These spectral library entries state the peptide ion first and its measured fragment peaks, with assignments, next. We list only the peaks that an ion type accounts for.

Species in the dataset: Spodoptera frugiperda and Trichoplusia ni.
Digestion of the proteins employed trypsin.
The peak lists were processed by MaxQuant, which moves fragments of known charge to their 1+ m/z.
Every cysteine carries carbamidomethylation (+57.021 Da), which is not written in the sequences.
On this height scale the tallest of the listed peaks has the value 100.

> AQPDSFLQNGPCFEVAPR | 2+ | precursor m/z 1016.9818
120.081 10 F immonium
175.119 27 y1
183.077 29 b2-NH3
185.092 7 int PD-CO
200.103 42 b2
213.087 35 int PD
235.108 10 int SF
242.150 7 int LQ
255.145 9 y2-NH3
272.172 64 y2
282.108 19 int PDS-H2O
300.119 58 int PDS
343.209 56 y3
348.192 6 int SFL
442.278 29 y4
447.187 28 int PDSF
560.274 17 int PDSFL
571.321 17 y5
688.332 14 int PDSFLQ
718.389 12 y6
759.368 6 b7
878.412 5 y7
975.472 54 y8
1032.493 100 y9
1129.507 16 y10-NH3
1146.536 92 y10
1257.570 38 y11-NH3
1274.594 75 y11
1387.677 51 y12
1534.747 17 y13
1621.772 16 y14
1816.837 11 y16-NH3
1833.858 38 y16
Est. probability: 99%

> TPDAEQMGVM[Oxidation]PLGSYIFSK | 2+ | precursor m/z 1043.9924
120.081 90 F immonium
129.102 52 y1-H2O
130.086 25 y1-NH3
136.076 30 Y immonium
147.113 66 y1
171.113 30 a2
199.108 28 b2
234.145 61 y2
284.124 47 int PDA
296.124 21 b3-H2O
314.135 60 b3
329.146 27 int AEQ
357.175 22 a4
367.163 26 b4-H2O
381.213 75 y3
385.171 55 b4
413.166 81 int PDAE
444.172 32 int DAEQ
486.220 28 a5
494.298 32 y4
496.204 27 b5-H2O
514.213 46 b5
518.265 26 int PLGSY
541.224 26 int PDAEQ
642.271 43 b6
657.359 23 y5
801.416 44 y7
929.397 21 b9
1011.553 100 y9
1094.588 44 y10-CH4SO
1158.587 22 y10
1250.676 42 y12-CH4SO
1381.712 23 y13-CH4SO
Est. probability: 99%